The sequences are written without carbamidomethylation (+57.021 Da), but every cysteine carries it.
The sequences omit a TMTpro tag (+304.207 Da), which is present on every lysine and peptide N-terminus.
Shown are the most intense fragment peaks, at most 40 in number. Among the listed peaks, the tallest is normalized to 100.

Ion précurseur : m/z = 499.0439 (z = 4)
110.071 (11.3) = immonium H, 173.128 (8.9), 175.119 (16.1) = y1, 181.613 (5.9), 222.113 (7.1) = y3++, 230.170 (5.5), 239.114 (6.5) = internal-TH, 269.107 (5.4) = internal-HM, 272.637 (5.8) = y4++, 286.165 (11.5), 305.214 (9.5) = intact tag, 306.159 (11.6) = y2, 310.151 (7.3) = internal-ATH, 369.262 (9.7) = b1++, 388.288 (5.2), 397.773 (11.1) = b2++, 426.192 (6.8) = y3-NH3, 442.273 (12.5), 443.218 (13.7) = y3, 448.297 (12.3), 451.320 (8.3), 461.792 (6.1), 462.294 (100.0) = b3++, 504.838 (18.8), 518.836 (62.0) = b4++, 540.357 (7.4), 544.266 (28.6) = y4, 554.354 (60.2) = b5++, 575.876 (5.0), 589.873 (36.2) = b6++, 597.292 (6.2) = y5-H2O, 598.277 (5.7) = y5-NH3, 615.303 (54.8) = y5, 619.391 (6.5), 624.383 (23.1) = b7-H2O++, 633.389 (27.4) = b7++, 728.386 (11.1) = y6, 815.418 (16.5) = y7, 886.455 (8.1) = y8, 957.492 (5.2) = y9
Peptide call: KGEIAASIATHMR
P(correct): 99%
Alternatives: nothing close
Elemental formula: C74[13C]14H151N21[15N]4O24S; Calculated monoisotopic mass: 1992.1436 Da; Matched intensity: 83%; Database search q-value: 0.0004; Protein: Protein SCO1 homolog, mitochondrial (SCO1, O75880); Protein positions: 283-295; Organism: Homo sapiens; Observed mass: 1992.146 Da; Order taken from the database: none

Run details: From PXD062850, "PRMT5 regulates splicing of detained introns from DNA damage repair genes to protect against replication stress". The sample analysed here came from Homo sapiens. Proteolysis was carried out with trypsin. Instrument: Orbitrap Eclipse, HCD.